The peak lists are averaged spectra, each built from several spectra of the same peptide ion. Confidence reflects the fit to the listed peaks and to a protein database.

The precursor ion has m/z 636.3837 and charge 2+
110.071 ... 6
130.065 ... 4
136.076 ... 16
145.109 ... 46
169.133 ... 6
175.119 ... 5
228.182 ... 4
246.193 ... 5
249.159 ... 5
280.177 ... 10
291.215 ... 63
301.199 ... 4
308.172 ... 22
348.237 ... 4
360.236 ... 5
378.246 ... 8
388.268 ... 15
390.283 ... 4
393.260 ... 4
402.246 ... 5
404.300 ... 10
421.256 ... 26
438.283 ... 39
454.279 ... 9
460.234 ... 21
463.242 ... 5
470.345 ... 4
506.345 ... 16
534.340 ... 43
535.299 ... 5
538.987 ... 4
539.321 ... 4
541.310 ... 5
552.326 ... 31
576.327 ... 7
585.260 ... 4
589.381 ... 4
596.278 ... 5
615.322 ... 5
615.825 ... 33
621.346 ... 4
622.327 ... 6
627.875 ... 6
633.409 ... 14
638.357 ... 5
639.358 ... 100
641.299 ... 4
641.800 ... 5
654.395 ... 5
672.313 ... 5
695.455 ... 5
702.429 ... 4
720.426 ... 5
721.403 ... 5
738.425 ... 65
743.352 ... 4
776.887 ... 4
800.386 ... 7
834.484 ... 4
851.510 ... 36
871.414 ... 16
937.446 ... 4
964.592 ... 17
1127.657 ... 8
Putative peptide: (itraq4)-YIIVSNFK(itraq4)
Chance of being right: 0.99
Intensity explained: 68%
Cleavages seen: 7 of 7
Stretches of unproven order: none
Fragment matches:
  291.215 y1
  438.283 y2
  552.326 y3
  639.358 y4
  738.425 y5
  851.510 y6
  964.592 y7
  308.172 b1
  421.256 b2
  534.340 b3
  633.409 b4
  834.484 b6
  535.299 y3-NH3
  621.346 y4-H2O
  622.327 y4-NH3
  721.403 y5-NH3
  702.429 b5-H2O
  280.177 a1
  393.260 a2
  506.345 a3
  627.875 parent-NH3++
  136.076 Y immonium
  145.109 intact tag

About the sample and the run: Species: Plasmodium falciparum. The fragments were produced by HCD.